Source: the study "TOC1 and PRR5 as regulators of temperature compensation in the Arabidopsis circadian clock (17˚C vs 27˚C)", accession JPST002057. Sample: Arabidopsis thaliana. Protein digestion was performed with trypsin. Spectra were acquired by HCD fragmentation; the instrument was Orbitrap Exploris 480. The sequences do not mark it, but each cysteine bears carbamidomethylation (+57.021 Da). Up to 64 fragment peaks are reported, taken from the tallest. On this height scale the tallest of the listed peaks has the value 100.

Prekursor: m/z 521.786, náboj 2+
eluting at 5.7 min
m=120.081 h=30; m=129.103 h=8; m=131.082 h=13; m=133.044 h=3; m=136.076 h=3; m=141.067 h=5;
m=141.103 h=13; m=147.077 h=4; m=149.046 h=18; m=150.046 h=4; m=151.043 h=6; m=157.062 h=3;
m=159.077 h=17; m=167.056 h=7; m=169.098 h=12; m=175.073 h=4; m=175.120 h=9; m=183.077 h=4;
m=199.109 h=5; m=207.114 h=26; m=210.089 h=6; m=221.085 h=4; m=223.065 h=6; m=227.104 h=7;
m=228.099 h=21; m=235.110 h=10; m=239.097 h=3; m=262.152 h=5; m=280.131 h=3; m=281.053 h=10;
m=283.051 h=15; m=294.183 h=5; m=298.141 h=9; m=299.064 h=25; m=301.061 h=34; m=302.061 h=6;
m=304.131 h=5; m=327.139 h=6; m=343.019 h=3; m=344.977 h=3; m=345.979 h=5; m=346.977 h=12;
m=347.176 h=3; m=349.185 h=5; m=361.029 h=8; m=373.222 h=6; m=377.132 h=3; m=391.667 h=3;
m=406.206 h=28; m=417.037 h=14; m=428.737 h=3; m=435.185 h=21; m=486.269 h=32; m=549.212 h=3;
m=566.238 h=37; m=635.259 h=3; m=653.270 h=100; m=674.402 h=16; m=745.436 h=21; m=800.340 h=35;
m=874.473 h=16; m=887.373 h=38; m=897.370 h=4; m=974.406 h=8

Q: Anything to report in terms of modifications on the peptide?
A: None to report.

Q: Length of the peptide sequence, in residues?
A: The peptide is 11 residues long.

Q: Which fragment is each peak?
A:
m/z 175.120: y1 +R
m/z 262.152: y2 +S
m/z 674.402: y7
m/z 745.436: y8 +A
m/z 373.222: y8(2+)
m/z 874.473: y9 +E
m/z 486.269: y10(2+) +P
m/z 169.098: b2 +AP
m/z 298.141: b3 +E
m/z 428.737: y9-H2O(2+)
m/z 280.131: b3-H2O
m/z 141.103: a2

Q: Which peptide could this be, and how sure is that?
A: APEAGGGKLSR (confidence 99%)

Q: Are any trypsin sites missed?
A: 1; cleavage was missed after K8.

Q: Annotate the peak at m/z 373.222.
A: What appears at m/z 373.222 is y8(2+), namely the last 8 residues (AGGGKLSR), charge 2+.

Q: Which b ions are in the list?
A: b2 and b3.

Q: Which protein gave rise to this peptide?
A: Two-component response regulator-like APRR5 (APRR5, Q6LA42), residues 15 to 25 (other genes whose proteins hold it: 3).